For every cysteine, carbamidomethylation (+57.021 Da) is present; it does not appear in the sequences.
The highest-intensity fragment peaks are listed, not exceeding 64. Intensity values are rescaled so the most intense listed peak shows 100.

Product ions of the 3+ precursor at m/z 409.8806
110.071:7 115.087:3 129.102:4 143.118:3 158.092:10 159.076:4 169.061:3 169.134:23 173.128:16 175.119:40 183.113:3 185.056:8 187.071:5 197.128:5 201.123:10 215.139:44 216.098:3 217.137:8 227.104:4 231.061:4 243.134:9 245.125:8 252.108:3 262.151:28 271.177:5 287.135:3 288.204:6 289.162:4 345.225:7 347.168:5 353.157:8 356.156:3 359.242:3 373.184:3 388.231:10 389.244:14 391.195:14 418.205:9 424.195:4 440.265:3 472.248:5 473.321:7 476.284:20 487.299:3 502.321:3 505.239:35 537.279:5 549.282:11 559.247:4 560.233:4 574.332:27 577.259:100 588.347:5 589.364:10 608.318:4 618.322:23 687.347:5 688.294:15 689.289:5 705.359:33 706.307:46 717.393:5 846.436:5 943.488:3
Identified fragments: 175.12 is y1, 549.28 is y4, 158.09 is y1-NH3, 353.16 is b4, 110.07 is immonium H, 288.20 is y2, 537.28 is b6, 271.18 is y2-NH3, 159.08 is b2, 608.32 is b7, 373.18 is y7-NH3++
Ranked matches:
1. SAHGIAAACTLR, confident, 99%
Formula: C50H86N18O16S; Mass error: +0.8 ppm; Matched intensity: 14%; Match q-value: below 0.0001; Species: Mycobacterium tuberculosis; Precursor neutral mass: 1226.620 Da

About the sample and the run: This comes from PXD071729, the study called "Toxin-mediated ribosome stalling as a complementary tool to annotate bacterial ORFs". The biological source of the sample is Mycobacterium tuberculosis H37Rv. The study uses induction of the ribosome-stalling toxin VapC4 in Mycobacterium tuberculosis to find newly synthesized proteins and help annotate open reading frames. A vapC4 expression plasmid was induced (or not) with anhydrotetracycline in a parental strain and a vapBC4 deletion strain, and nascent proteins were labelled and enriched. The protease here was trypsin. The instrument was Orbitrap Eclipse.